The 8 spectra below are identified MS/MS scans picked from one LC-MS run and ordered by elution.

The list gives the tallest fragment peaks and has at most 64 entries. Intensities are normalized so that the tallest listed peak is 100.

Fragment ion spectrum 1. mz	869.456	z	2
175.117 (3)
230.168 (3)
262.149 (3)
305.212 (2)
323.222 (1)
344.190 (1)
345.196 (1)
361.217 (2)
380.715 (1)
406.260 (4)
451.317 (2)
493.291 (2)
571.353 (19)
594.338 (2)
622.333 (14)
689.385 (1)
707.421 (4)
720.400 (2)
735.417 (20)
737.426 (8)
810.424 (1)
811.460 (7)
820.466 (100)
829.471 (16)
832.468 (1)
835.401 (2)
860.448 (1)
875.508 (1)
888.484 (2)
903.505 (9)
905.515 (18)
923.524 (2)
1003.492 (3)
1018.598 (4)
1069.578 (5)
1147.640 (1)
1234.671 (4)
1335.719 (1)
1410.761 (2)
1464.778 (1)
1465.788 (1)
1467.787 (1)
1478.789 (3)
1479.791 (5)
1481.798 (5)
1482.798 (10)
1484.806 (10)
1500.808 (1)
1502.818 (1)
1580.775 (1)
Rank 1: (+304.21)-TSEIPAPS(+79.97)PIVSR
Estimated probability: 99%
Other candidates: nothing close
Peaks accounted for: y1 175.117 | y2 262.149 | cleaved tag 305.212 | y3-NH3 344.190 | y3 361.217 | b1 406.260 | b2 493.291 | y5 571.353 | a3 594.338 | b3 622.333 | a4 707.421 | b4 735.417 | y7-H3PO4 737.426 | precursor-H3PO4++ 820.466 | b5 832.468 | y7 835.401 | precursor-H2O++ 860.448 | a6 875.508 | b6 903.505 | y9-H3PO4 905.515 | y9 1003.492 | y10-H3PO4 1018.598 | b8-H3PO4 1069.578 | y11-H3PO4 1147.640 | y12-H3PO4 1234.671

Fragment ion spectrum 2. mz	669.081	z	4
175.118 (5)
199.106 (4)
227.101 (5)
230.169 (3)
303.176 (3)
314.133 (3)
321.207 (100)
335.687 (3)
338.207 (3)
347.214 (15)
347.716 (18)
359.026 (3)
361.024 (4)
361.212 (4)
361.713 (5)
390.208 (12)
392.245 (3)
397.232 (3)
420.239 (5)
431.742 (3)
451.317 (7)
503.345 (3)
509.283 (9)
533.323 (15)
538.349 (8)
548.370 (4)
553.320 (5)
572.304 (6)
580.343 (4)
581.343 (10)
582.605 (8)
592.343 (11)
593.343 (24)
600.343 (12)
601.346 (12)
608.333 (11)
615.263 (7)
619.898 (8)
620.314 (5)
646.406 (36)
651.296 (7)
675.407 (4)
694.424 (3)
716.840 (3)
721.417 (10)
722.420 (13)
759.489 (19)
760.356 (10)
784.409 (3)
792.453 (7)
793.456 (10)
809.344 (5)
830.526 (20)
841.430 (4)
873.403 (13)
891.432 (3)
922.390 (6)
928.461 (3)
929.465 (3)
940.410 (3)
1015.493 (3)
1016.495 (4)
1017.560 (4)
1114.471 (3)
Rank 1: (+304.21)-DIILAPESC(+57.02)EGS(+79.97)PSSAHSK(+304.21)
Estimated probability: 95%
Other candidates: nothing close
Peaks accounted for: PES internal 314.133 | y3++ 338.207 | a1 392.245 | b1 420.239 | y1 451.317 | y7++ 509.283 | b2 533.323 | y2 538.349 | y9-H3PO4++ 572.304 | y14+++ 615.263 | b3 646.406 | y3 675.407 | y11-H3PO4++ 716.840 | b4 759.489 | y12-H3PO4++ 760.356 | y12++ 809.344 | b5 830.526 | y14-H3PO4++ 873.403 | y14++ 922.390 | y7 1017.560

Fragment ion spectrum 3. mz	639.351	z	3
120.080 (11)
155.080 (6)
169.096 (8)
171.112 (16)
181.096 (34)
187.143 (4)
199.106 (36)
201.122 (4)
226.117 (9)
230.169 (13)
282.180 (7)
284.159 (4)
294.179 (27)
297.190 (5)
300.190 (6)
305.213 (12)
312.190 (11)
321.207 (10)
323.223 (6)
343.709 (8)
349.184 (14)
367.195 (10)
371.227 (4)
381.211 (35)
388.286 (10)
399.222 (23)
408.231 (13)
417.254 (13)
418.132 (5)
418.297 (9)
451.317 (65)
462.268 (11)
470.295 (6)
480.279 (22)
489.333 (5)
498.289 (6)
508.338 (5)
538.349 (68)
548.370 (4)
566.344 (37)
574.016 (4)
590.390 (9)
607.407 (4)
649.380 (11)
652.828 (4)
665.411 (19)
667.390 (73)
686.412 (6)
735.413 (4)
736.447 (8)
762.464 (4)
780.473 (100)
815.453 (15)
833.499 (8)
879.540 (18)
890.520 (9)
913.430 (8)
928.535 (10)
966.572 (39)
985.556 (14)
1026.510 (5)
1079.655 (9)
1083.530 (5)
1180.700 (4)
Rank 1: (+304.21)-IAS(+79.97)QELGPAVDK(+304.21)
Estimated probability: 95%
Other candidates: nothing close
Peaks accounted for: GPA internal 226.117 | cleaved tag 305.213 | y5++ 417.254 | b1 418.297 | y1 451.317 | b2 489.333 | y2 566.344 | y3 665.411 | b4-H3PO4 686.412 | y4 736.447 | b5-H3PO4 815.453 | y5 833.499 | y6 890.520 | b5 913.430 | b6-H3PO4 928.535 | b7-H3PO4 985.556 | b6 1026.510 | b7 1083.530

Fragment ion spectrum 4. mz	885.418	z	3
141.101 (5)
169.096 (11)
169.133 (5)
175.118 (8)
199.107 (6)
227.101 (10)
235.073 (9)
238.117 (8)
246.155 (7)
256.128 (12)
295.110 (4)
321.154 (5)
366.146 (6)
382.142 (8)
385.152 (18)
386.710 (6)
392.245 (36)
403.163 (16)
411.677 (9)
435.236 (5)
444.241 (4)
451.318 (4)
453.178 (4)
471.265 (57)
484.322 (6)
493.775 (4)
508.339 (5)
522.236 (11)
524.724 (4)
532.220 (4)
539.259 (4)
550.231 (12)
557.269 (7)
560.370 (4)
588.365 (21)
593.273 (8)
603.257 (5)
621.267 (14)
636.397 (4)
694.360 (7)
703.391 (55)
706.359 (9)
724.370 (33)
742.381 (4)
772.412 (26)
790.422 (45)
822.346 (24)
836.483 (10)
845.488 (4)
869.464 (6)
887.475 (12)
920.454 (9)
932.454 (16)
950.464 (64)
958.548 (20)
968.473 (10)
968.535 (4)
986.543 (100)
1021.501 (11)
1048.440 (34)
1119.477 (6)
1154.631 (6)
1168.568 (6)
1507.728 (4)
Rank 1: (+304.21)-SPVDSPVPASM(+15.99)FAPEPSS(+79.97)PGAAR
Estimated probability: 90%
Other candidates: (+304.21)-SPVDSPVPASM(+15.99)FAPEPS(+79.97)SPGAAR, 10%
Peaks accounted for (first sequence): PA-CO internal 141.101 | PA internal 169.096 | y1 175.118 | PE-CO internal 199.107 | PE internal 227.101 | SM(+15.99) internal 235.073 | PAS-H2O internal 238.117 | y2 246.155 | PAS internal 256.128 | M(+15.99)F internal 295.110 | M(+15.99)FA internal 366.146 | SM(+15.99)F internal 382.142 | b1 392.245 | y8-NH3++ 403.163 | y8++ 411.677 | ASM(+15.99)F internal 453.178 | y5 471.265 | y10++ 524.724 | PASM(+15.99)F internal 550.231 | a3 560.370 | b3 588.365 | PASM(+15.99)FA internal 621.267 | b4 703.391 | y8-H3PO4 724.370 | b5-H2O 772.412 | b5 790.422 | y8 822.346 | b6-H2O 869.464 | b6 887.475 | y10-H3PO4 950.464 | a7 958.548 | b7-H2O 968.535 | b7 986.543 | y11-H3PO4 1021.501 | y10 1048.440 | y11 1119.477 | b9 1154.631 | y12-H3PO4 1168.568

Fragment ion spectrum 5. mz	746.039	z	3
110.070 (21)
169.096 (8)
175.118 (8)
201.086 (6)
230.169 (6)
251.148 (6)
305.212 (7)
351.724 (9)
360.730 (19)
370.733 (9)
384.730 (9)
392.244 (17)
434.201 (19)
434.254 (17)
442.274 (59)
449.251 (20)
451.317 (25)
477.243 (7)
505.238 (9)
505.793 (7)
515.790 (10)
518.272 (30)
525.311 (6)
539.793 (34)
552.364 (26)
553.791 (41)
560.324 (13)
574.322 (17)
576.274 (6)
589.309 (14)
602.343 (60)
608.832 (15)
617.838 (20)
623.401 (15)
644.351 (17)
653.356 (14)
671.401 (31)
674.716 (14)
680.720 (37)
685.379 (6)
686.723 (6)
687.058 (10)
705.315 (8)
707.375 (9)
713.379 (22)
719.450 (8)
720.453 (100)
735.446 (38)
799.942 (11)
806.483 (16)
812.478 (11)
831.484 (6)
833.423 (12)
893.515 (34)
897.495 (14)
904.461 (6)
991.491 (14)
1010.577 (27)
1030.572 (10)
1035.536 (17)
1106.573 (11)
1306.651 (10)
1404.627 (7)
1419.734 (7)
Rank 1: (+304.21)-SPIS(+79.97)PELHSAPLT(+79.97)PVAR
Estimated probability: 95%
Other candidates: nothing close
Peaks accounted for: immonium H 110.070 | y1 175.118 | cleaved tag 305.212 | b1 392.244 | y4 442.274 | PELH internal 477.243 | y10-H3PO4++ 515.790 | y5-H3PO4 525.311 | b8-H3PO4++ 574.322 | b9-H3PO4++ 617.838 | b10-H3PO4++ 653.356 | b4-H3PO4 671.401 | y13-H3PO4++ 685.379 | precursor-H3PO4+++ 713.379 | y7-H3PO4 735.446 | y8-H3PO4 806.483 | y7 833.423 | y9-H3PO4 893.515 | b6-H3PO4 897.495 | y8 904.461 | y9 991.491 | b7-H3PO4 1010.577 | y10-H3PO4 1030.572

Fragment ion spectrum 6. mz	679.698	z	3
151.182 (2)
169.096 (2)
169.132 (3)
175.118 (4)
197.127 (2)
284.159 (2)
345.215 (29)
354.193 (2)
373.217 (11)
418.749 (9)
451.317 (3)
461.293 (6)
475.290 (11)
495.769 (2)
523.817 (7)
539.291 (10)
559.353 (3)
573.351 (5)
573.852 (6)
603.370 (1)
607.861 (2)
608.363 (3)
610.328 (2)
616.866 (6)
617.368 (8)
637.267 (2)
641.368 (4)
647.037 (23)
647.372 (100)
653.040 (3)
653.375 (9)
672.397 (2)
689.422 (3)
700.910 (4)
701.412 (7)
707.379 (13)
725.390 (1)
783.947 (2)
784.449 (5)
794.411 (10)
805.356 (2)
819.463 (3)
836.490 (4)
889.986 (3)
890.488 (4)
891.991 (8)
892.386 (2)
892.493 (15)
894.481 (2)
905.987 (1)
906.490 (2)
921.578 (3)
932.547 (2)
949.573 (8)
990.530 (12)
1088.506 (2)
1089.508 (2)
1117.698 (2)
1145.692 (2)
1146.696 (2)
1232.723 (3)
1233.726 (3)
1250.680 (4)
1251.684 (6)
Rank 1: (+304.21)-RIDFIPVSPAPS(+79.97)PTR
Estimated probability: 98%
Other candidates: nothing close
Peaks accounted for: PA internal 169.096 | PV-CO internal 169.132 | y1 175.118 | PV internal 197.127 | PVS internal 284.159 | b3++ 345.215 | y7-H3PO4++ 354.193 | y3 373.217 | b4++ 418.749 | b5++ 475.290 | y10-H3PO4++ 495.769 | b6++ 523.817 | y5-H3PO4 539.291 | b7++ 573.351 | b7++ iso1 573.852 | b8-H2O++ 607.861 | b8-H2O++ iso1 608.363 | y6-H3PO4 610.328 | b8++ 616.866 | b8++ iso1 617.368 | y5 637.267 | precursor-H3PO4+++ 647.037 | b3-NH3 672.397 | b3 689.422 | b10++ 700.910 | b10++ iso1 701.412 | y7-H3PO4 707.379 | b12-H3PO4++ 783.947 | y8-H3PO4 794.411 | y7 805.356 | b4-NH3 819.463 | b4 836.490 | y8 892.386 | a5 921.578 | b5-NH3 932.547 | b5 949.573 | y10-H3PO4 990.530 | y10 1088.506 | y10 iso1 1089.508 | a7 1117.698 | b7 1145.692 | b7 iso1 1146.696 | b8 1232.723 | b8 iso1 1233.726 | y12-H3PO4 1250.680 | y12-H3PO4 iso1 1251.684

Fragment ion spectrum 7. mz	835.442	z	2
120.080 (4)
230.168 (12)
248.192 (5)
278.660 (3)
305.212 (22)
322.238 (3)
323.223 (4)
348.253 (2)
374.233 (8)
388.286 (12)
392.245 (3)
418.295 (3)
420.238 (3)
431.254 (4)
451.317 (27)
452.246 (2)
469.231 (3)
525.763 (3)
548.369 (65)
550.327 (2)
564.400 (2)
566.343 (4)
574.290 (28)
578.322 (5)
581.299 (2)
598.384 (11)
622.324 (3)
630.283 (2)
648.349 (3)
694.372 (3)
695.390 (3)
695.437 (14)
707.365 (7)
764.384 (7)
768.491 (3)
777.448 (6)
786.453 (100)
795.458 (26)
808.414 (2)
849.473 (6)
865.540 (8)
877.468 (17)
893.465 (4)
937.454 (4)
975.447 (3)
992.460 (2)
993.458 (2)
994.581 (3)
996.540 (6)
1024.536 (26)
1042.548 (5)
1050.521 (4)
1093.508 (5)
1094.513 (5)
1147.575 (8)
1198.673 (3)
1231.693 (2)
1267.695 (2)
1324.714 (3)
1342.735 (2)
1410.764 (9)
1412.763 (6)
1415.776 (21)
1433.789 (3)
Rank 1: (+304.21)-S(+79.97)GFEGLFPK(+304.21)
Estimated probability: 98%
Other candidates: nothing close
Peaks accounted for: immonium F 120.080 | cleaved tag 305.212 | b2-H3PO4 431.254 | y1 451.317 | y2 548.369 | b3-H3PO4 578.322 | y3 695.437 | b4-H3PO4 707.365 | b5-H3PO4 764.384 | precursor-H3PO4++ 786.453 | y5 865.540 | b6-H3PO4 877.468 | b6 975.447 | y6 994.581 | b7-H3PO4 1024.536 | y8 1198.673

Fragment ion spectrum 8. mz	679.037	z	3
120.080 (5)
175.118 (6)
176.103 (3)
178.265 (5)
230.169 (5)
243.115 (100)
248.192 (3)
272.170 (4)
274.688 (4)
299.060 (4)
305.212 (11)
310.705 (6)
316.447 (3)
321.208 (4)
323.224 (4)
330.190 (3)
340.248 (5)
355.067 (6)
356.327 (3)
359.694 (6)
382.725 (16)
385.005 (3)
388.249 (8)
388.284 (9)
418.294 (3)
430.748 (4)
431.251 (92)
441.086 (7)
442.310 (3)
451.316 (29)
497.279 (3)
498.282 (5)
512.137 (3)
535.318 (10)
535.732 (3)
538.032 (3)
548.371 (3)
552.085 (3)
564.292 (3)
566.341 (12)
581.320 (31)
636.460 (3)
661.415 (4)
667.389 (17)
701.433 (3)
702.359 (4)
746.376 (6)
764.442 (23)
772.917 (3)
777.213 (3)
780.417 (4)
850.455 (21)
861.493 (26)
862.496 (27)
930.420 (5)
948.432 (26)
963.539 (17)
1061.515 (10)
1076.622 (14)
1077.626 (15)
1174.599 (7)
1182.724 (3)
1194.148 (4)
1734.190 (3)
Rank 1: (+304.21)-T(+79.97)FISDLLPPTDK(+304.21)
Estimated probability: 98%
Other candidates: nothing close
Peaks accounted for: immonium F 120.080 | cleaved tag 305.212 | y4++ 382.725 | y5++ 431.251 | y1 451.316 | b2-H3PO4 535.318 | y2 566.341 | y3 667.389 | b3 746.376 | y4 764.442 | b5-H3PO4 850.455 | y5 861.493 | y5 iso1 862.496 | b5-H2O 930.420 | b5 948.432 | b6-H3PO4 963.539 | b6 1061.515 | b7-H3PO4 1076.622 | b7-H3PO4 iso1 1077.626 | b7 1174.599

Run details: Phosphoproteomics runs (pSer/pThr/pTyr) of TMT-labelled multiplexed samples, acquired in several TMT batches, each fractionated before LC-MS. TMT-labelled peptides enriched for phosphopeptides (pS/pT/pY), fractionated, analysed by LC-MS with a 180 min gradient. The proteins underwent trypsin digestion. Peptides were fragmented with HCD.